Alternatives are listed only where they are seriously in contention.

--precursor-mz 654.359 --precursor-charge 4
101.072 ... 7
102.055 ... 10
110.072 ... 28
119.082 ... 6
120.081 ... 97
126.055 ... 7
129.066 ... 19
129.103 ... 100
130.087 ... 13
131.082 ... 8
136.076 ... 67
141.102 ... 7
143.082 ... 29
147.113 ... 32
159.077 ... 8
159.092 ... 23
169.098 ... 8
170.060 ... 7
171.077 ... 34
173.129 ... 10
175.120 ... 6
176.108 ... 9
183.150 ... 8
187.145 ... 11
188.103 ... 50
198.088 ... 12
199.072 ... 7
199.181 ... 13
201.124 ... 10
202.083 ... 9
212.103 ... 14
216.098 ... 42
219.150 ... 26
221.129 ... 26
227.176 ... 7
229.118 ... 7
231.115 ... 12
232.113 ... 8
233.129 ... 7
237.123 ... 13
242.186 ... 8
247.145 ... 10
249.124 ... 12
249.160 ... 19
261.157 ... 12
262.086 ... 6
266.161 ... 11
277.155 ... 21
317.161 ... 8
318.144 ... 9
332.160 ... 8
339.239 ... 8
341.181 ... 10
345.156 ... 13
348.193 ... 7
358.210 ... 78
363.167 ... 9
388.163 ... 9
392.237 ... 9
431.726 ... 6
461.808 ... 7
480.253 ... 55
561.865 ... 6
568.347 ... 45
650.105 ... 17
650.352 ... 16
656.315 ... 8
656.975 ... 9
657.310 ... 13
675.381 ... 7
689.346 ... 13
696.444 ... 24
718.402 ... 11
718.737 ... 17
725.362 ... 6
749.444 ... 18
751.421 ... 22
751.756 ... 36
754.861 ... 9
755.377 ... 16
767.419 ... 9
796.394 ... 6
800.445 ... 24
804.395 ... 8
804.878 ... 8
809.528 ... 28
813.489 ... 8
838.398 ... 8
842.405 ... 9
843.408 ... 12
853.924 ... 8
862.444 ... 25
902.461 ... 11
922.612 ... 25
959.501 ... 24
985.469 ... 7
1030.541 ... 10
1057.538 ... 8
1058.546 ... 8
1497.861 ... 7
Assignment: NTFVENFHKPYDSIIIKPIPNK (99%)
Modified residues: none
Theoretical neutral mass: 2613.3955 Da
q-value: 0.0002
Protein: Dynein intermediate light chain, putative (PF3D7_0906400, Q8I385)
Position in protein: 711-732
Measured neutral mass: 2613.407 Da
Peak identities: {"102.055": "immonium E", "110.072": "immonium H", "120.081": "immonium F", "129.103": "y1-H2O", "130.087": "y1-NH3", "131.082": "y2++", "136.076": "immonium Y", "147.113": "y1", "173.129": "internal SI-CO", "188.103": "a2", "198.088": "b2-H2O", "199.072": "b2-NH3", "199.181": "internal II-CO", "201.124": "internal SI", "212.103": "internal PN", "216.098": "b2", "219.150": "internal FV-CO", "221.129": "internal TF-CO", "227.176": "internal II", "229.118": "internal VE", "231.115": "internal TF-H2O", "242.186": "internal IK", "247.145": "internal FV", "249.124": "internal TF", "261.157": "y2", "266.161": "internal HK", "339.239": "internal IKP", "341.181": "y3-NH3", "345.156": "b3-H2O", "358.210": "y3", "363.167": "b3", "461.808": "y8++", "561.865": "y10++", "568.347": "y5", "650.105": "precursor-NH3++++", "650.352": "precursor-NH3++++ isotope", "675.381": "y17+++", "696.444": "y6", "718.402": "y18+++", "718.737": "y18+++ isotope", "749.444": "y13++", "751.421": "y19+++", "751.756": "y19+++ isotope", "800.445": "y20+++", "809.528": "y7", "813.489": "y14++", "838.398": "b14-NH3++", "922.612": "y8", "1497.861": "y13"}
Probably mixed in: LYAPPTFNEVR, 2+, precursor 653.84. Ions: y1 175.120, b2 277.155, b3 348.193, y7 862.444, y8 959.501, y9 1030.541

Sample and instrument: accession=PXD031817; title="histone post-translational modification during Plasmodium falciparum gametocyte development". Source organism: Plasmodium falciparum 3D7. Digest: trypsin. The instrument used was Q Exactive Plus.